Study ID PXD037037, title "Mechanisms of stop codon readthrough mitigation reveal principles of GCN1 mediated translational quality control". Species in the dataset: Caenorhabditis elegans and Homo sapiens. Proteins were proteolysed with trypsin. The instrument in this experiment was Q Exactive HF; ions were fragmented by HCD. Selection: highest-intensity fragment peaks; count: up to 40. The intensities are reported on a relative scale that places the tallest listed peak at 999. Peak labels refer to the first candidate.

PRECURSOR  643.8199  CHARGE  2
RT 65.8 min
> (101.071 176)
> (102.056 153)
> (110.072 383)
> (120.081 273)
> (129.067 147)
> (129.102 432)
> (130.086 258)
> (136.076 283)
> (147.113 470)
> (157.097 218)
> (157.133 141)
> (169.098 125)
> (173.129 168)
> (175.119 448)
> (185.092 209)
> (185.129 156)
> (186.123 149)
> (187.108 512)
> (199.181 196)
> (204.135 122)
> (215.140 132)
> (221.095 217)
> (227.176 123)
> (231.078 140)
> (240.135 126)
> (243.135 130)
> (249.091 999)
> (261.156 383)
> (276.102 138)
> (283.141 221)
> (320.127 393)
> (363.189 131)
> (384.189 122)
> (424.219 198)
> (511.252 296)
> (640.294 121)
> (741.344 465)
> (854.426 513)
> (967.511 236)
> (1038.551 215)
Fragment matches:
147.113 y1
204.135 y2
261.156 y3
424.219 y4
511.252 y5
640.294 y6
741.344 y7
854.426 y8
967.511 y9
1038.551 y10
249.091 b2
320.127 b3
129.102 y1-H2O
130.086 y1-NH3
186.123 y2-H2O
187.108 y2-NH3
185.092 b2-CH4SO
231.078 b2-H2O
221.095 a2
157.133 int. AI-CO
185.129 int. AI
199.181 int. IL-CO
215.140 int. LT
227.176 int. IL
102.056 immonium E
136.076 immonium Y
Ranked matches:
  M[Oxidation]TAILTESYGGK | firm, 99%
Mods: oxidation on M1
Elemental formula: C55H91N13O20S
Calculated mass: 1285.6224 Da
Explained intensity: 73%
Backbone bonds with an ion: 10 of 11
Protein: Threonine--tRNA ligase, cytoplasmic (tars-1, P52709)
Measured neutral mass: 1285.625 Da